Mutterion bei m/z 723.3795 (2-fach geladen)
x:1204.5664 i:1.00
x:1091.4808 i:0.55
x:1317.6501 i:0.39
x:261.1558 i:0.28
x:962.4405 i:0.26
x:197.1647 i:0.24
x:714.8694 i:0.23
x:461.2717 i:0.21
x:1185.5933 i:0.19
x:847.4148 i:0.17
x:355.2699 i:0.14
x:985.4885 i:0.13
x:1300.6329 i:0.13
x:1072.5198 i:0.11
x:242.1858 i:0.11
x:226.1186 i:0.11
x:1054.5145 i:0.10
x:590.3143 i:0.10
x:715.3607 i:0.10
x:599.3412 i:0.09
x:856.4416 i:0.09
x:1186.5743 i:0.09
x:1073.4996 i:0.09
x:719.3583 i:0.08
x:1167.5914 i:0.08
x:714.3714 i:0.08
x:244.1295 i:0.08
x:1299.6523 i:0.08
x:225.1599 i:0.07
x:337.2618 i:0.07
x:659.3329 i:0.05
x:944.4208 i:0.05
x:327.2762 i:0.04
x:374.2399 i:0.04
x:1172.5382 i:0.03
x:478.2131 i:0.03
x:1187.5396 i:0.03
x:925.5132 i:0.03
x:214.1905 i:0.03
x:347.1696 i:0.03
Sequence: KIIEDQQ(+0.98)ESLNK
Conf.: good, 95%
Modifications: deamidation on Q7
Elemental formula: C61H104N16O24
Calculated monoisotopic mass: 1444.7409 Da
Error: +2.4 ppm
Matched intensity: 87%
Cleavages seen: 11 of 11
Protein match: Lupus La protein (SSB, P05455)
Residues: 317-328
Protein's organism: Homo sapiens
Residues the ladder does not order: none
Peak assignments: a_2 = 214.1905, b_2-NH3 = 225.1599, b_2 = 242.1858, y_2-NH3 = 244.1295, y_2 = 261.1558, a_3 = 327.2762, b_3-H2O = 337.2618, b_3 = 355.2699, y_3 = 374.2399, y_4 = 461.2717, y_5 = 590.3143, b_5 = 599.3412, y_11 2+ = 659.3329, precursor-H2O 2+ = 714.3714, precursor-NH3 2+ = 714.8694, y_6 = 719.3583, y_7 = 847.4148, b_7 = 856.4416, y_8-H2O = 944.4208, y_8 = 962.4405, b_8 = 985.4885, b_9-H2O = 1054.5145, b_9 = 1072.5198, y_9 = 1091.4808, b_10-H2O = 1167.5914, b_10 = 1185.5933, y_10-NH3 = 1187.5396, y_10 = 1204.5664, b_11 = 1299.6523, y_11-NH3 = 1300.6329, y_11 = 1317.6501

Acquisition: The sample analysed here came from Homo sapiens. Sample conditions: run type: fraction series; material: cell lysate tryptic digest; method: 2D SCX-RP UHPLC-MS/MS, long gradients; fraction: SCX 50 mM salt step. The protease here was trypsin. Fragmentation type: HCD.